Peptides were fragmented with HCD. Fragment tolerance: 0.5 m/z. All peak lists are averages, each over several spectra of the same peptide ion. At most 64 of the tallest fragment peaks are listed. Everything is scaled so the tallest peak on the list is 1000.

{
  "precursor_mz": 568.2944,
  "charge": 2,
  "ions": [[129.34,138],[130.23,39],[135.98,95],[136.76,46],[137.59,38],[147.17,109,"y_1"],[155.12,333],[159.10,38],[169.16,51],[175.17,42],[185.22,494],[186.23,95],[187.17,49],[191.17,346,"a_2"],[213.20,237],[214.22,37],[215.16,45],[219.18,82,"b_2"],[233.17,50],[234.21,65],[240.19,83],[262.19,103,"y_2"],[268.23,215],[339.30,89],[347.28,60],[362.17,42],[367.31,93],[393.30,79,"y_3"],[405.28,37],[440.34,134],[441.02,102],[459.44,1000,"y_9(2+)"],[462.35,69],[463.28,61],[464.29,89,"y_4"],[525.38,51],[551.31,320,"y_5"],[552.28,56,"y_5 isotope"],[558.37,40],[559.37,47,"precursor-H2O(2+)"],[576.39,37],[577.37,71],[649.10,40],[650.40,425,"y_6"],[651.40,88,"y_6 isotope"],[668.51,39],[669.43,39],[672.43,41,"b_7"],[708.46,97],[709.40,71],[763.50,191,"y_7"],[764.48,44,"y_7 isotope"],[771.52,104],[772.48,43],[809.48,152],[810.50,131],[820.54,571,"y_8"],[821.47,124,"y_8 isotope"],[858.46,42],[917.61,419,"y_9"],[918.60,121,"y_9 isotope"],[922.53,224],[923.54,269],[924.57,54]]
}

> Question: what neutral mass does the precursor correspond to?
1134.574 Da, from (m/z − 1.00728) × 2.

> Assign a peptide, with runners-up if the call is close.
- AFPGIVSAMDK (prob. 0.99)